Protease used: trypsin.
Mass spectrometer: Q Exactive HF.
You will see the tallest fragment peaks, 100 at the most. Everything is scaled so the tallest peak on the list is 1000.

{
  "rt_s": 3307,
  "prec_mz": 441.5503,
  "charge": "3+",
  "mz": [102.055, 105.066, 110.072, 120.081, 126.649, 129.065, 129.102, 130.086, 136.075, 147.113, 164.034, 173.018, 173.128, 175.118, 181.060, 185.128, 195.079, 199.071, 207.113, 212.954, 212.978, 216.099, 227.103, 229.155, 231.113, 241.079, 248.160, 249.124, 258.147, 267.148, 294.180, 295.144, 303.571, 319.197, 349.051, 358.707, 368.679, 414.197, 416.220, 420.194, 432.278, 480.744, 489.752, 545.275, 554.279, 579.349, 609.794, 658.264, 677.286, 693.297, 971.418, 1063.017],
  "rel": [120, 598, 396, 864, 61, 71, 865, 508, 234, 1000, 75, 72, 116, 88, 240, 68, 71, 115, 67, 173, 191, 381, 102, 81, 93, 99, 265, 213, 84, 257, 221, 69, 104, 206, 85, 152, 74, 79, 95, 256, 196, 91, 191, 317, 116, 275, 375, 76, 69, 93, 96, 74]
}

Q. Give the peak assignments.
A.
147.113  y1
129.102  y1-H2O
120.081  immonium F
130.086  y1-NH3
110.072  immonium H
216.099  b2
609.794  y10-NH3(2+)
545.275  y9-H2O(2+)
579.349  y5
248.160  y2
319.197  y3
432.278  y4
489.752  y8(2+)
358.707  y6(2+)
102.055  immonium E
554.279  y9(2+)
199.071  b2-NH3
416.220  y7(2+)
480.744  y8-H2O(2+)
185.128  internal LA

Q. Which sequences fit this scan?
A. SQEFDHFLATK (near certain)

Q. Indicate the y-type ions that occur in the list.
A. y1, y2, y3, y4, y5, y6, y7, y8 and y9.

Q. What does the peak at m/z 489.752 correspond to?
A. m/z 489.752 is y8(2+): the last 8 residues (FDHFLATK), charge 2+.

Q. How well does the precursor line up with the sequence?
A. Calculated m/z 441.5507 implies an error of -0.9 ppm.

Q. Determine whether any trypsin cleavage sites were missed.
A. No.